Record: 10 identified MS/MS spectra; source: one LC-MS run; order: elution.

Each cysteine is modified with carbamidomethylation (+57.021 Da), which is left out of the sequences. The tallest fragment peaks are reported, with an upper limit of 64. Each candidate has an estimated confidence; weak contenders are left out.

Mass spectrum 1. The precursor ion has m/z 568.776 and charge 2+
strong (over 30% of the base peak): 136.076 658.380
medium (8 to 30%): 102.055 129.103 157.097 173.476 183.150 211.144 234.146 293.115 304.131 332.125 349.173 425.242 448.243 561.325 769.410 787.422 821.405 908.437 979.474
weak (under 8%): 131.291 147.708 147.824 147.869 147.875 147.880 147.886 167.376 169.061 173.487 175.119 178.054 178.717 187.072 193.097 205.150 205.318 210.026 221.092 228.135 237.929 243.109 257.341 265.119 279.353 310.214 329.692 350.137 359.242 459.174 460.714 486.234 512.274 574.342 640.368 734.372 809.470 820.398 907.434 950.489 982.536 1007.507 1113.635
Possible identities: {"EGYEPLVDSK": 0.99}
Bond coverage: 8 of 9
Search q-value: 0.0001
Residues whose order the peaks leave open: S9-K10
Fragment annotation: 658.380 = y6, 136.076 = Y immonium, 234.146 = y2, 349.173 = y3, 129.103 = y1-H2O, 102.055 = a1, 425.242 = int(PLVD), 448.243 = y4, 293.115 = int(YE), 769.410 = y7-H2O, 211.144 = int(PL), 183.150 = int(PL-CO), 787.422 = y7, 332.125 = b3-H2O, 561.325 = y5, 350.137 = b3, 169.061 = b2-H2O, 640.368 = y6-H2O, 187.072 = b2, 193.097 = int(GY-CO), 512.274 = int(PLVDS), 1007.507 = y9, 310.214 = int(PLV), 221.092 = int(GY), 950.489 = y8, 329.692 = y6^2, 265.119 = int(YE-CO)
Likely also present: GVASSCDVLAR (2+), giving 157.097 = b2, 175.119 = y1, 228.135 = b3, 359.242 = y3, 820.398 = y7, 907.434 = y8

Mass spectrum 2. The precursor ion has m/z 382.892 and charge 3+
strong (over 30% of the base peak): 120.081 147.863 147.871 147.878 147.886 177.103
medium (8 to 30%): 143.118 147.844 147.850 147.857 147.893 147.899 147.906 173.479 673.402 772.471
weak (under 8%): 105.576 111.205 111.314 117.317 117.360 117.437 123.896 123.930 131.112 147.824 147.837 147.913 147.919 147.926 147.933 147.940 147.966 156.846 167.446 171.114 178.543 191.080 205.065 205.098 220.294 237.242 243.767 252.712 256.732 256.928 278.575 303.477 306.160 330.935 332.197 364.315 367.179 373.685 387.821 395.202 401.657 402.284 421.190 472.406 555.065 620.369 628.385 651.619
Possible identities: {"GFAVVAAEVRK": 0.90}
Bond coverage: 4 of 10
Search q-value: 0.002
Residues whose order the peaks leave open: G1-F2, A3-V4, A6-E8, V9-K11
Fragment annotation: 120.081 = F immonium, 177.103 = a2, 673.402 = y6, 772.471 = y7, 402.284 = y3, 205.098 = b2

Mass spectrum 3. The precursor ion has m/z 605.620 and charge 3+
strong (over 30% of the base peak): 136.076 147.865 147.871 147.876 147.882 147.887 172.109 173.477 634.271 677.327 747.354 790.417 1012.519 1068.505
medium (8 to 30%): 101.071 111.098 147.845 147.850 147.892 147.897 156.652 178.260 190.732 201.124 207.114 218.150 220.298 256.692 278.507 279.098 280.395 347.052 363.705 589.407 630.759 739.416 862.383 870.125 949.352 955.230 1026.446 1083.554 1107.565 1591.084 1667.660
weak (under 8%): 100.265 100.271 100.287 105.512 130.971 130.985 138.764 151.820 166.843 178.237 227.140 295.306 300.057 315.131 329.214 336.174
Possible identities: {"LDRYELYDIDDDAAK": 0.90}
Bond coverage: 6 of 14
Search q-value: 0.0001
Residues whose order the peaks leave open: L1-E5, D10-A13, A14-K15
Fragment annotation: 136.076 = Y immonium, 677.327 = b5, 634.271 = y6, 1068.505 = b8, 790.417 = b6, 747.354 = y7, 862.383 = y8, 201.124 = a2, 218.150 = y2

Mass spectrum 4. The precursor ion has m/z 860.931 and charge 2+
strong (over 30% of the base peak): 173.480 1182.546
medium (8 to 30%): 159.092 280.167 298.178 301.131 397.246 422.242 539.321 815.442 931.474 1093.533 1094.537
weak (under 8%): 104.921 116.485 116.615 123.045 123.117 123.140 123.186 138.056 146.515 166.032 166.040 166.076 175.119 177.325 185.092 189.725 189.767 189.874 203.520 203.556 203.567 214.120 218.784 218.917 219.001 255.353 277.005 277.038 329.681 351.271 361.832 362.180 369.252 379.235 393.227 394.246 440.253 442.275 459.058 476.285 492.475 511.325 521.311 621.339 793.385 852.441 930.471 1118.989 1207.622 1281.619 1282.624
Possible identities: {"AAPSLVPYEGDVEAFR": 0.90}
Bond coverage: 6 of 15
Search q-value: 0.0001
Residues whose order the peaks leave open: A1-L5, P7-E9, G10-D11, V12-E13, A14-F15
Fragment annotation: 1182.546 = y10, 298.178 = int(PSL), 280.167 = int(PSL-H2O), 422.242 = b5-H2O, 539.321 = b6, 397.246 = int(PSLV), 440.253 = b5, 175.119 = y1, 1282.624 = y11 isotope, 1281.619 = y11, 621.339 = y5, 793.385 = y7, 521.311 = b6-H2O, 511.325 = a6, 393.227 = y3

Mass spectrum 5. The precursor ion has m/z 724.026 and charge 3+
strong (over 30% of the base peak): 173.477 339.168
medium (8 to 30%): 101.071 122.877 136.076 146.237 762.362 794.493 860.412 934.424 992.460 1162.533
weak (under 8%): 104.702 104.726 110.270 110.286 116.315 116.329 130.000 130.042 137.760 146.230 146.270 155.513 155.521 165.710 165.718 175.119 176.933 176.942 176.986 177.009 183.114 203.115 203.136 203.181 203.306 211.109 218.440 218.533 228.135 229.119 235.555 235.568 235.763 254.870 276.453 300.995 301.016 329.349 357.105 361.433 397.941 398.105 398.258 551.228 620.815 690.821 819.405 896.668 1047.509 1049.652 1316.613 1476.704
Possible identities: {"[-17.0265]-QVQLDNTLLDLDGTDNKER": 0.90}
Bond coverage: 7 of 18
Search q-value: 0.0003
Residues whose order the peaks leave open: Q1-V2, L4-L9, G13-E18
Fragment annotation: 339.168 = b3, 1162.533 = y10, 101.071 = Q immonium, 934.424 = y8, 1047.509 = y9, 211.109 = b2, 819.405 = y7, 183.114 = a2, 175.119 = y1

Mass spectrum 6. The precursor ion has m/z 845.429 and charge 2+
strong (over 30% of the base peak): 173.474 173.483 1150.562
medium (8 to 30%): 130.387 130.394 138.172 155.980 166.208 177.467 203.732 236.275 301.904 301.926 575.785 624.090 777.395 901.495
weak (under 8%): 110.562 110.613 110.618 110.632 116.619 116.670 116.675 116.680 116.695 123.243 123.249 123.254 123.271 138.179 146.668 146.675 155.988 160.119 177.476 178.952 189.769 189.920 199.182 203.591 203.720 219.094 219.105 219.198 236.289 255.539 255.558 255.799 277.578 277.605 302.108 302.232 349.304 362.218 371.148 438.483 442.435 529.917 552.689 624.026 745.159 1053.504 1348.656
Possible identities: {"LLDPTPFELSGMVDR": 0.90}
Bond coverage: 4 of 14
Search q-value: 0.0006
Residues whose order the peaks leave open: L1-D3, P4-T5, F7-E8, L9-R15
Fragment annotation: 1150.562 = y10, 575.785 = y10^2, 777.395 = y7, 1053.504 = y9, 199.182 = a2, 1348.656 = y12

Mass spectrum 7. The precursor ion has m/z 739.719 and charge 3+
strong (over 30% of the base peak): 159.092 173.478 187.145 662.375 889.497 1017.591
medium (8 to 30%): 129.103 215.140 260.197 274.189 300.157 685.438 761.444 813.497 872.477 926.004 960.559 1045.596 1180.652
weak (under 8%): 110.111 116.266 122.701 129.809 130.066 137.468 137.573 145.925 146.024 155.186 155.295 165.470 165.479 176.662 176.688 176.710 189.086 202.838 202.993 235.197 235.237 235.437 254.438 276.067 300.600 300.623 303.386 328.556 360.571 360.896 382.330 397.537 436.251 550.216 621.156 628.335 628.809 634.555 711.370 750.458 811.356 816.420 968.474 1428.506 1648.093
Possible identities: {"TLLDGQTEQWGVQVSSVELK": 0.90}
Bond coverage: 7 of 19
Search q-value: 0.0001
Residues whose order the peaks leave open: T1-L2, L3-Q6, T7-W10, G11-V12, S15-E18, L19-K20
Fragment annotation: 187.145 = a2, 662.375 = y6, 159.092 = W immonium, 889.497 = y8, 1045.596 = y10, 761.444 = y7, 215.140 = b2, 872.477 = y8-NH3, 260.197 = y2, 129.103 = y1-H2O, 628.335 = b6, 436.251 = y8-H2O^2, 968.474 = b9-H2O, 711.370 = b7-H2O

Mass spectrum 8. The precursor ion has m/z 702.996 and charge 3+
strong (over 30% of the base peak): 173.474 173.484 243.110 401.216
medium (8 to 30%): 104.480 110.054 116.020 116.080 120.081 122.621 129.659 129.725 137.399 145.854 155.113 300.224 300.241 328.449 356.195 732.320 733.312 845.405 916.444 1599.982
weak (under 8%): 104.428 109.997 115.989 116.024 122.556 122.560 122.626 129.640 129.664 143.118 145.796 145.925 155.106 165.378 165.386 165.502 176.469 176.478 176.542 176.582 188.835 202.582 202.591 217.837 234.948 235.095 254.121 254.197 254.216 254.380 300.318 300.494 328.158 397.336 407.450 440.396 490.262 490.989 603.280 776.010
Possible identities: {"NQIISCFEQAALESDPER": 0.90}
Bond coverage: 7 of 17
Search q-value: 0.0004
Residues whose order the peaks leave open: N1-Q2, I4-A10, S14-D15, P16-R18
Fragment annotation: 401.216 = y3, 243.110 = b2, 732.320 = y6, 845.405 = y7, 916.444 = y8, 356.195 = b3, 120.081 = F immonium, 603.280 = y5

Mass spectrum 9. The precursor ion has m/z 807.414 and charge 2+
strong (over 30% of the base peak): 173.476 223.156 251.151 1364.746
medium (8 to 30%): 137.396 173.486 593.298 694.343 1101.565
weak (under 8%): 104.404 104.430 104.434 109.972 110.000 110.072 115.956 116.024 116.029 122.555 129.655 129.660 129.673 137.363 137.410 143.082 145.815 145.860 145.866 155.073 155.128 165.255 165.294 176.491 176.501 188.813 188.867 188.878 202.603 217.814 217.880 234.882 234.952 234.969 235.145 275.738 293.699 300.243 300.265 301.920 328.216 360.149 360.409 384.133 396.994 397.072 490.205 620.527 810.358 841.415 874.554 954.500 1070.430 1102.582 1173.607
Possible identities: {"AAEGLAFLFTPDFSK": 0.90}
Bond coverage: 6 of 14
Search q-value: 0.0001
Residues whose order the peaks leave open: E3-A6, P11-K15
Fragment annotation: 694.343 = y6, 593.298 = y5, 1101.565 = y9, 954.500 = y8, 841.415 = y7, 143.082 = b2

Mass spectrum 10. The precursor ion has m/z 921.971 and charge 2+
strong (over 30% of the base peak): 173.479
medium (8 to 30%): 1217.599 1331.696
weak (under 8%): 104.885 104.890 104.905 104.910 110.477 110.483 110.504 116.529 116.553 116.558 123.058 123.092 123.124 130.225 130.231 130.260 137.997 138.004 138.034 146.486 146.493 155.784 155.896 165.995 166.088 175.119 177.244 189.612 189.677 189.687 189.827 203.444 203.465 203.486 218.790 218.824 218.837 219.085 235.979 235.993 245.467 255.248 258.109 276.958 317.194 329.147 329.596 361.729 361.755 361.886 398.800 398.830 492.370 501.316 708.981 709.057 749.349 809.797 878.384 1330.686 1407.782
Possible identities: {"AADAALLCEAQDILAAAR": 0.90}
Bond coverage: 7 of 17
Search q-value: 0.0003
Residues whose order the peaks leave open: A1-D3, A5-L6, C8-I13, L14-A15
Fragment annotation: 1217.599 = y11, 317.194 = y3, 1330.686 = y12, 329.147 = b4, 258.109 = b3, 501.316 = y5, 175.119 = y1

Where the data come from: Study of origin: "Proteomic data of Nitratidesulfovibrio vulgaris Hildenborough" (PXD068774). The sample derives from Nitratidesulfovibrio vulgaris str. Hildenborough. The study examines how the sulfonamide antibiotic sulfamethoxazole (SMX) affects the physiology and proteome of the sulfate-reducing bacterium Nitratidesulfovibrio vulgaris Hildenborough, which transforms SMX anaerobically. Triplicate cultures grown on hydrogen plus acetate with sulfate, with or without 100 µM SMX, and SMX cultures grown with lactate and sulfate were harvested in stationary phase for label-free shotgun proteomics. The sample: strain: Hildenborough DSM 644; material: whole cell pellet; treatment: no sulfamethoxazole; dose: 0 µM; medium: hydrogen, acetate, sulfate; time: day 31, late stationary phase; extract: tryptic digest of crude extract. Cleavage enzyme: trypsin. Mass spectrometer Orbitrap Fusion, fragmentation HCD.